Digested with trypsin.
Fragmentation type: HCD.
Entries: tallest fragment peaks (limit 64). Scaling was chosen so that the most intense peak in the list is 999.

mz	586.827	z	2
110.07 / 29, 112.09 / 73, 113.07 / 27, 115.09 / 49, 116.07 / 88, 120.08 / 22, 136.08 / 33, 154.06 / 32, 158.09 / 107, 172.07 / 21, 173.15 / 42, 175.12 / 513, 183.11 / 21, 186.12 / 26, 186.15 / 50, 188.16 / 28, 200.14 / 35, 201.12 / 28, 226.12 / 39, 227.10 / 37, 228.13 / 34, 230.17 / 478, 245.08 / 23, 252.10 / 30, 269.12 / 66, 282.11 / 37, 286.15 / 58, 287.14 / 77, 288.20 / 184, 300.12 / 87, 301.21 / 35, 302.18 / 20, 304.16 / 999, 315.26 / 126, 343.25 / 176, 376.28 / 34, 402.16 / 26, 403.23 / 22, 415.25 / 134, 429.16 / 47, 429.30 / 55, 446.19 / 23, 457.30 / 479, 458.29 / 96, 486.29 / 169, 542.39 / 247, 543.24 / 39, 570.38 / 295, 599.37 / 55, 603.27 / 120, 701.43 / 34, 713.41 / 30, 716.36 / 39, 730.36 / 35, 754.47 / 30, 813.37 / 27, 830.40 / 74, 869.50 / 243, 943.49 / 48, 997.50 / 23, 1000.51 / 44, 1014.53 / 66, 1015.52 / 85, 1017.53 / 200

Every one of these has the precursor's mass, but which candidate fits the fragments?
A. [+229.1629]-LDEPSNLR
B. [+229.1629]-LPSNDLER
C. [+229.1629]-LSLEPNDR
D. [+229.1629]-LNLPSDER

Choose D, [+229.1629]-LNLPSDER. How many b and y ions does each candidate match? 4 for A, 5 for B, 3 for C and 10 for D.

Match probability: 99%
Labelled peaks: 112.09 R-NH3 immonium, 158.09 y1-NH3, 175.12 y1, 200.14 int NL-CO, 228.13 int NL, 230.17 intact tag, 245.08 int DE, 282.11 int PSD-H2O, 286.15 y2-H2O, 287.14 y2-NH3, 300.12 int PSD, 304.16 y2, 315.26 a1, 343.25 b1, 402.16 y3-NH3, 429.16 int PSDE, 429.30 a2, 457.30 b2, 542.39 a3, 570.38 b3, 603.27 y5, 716.36 y6, 754.47 b5, 813.37 y7-NH3, 830.40 y7, 869.50 b6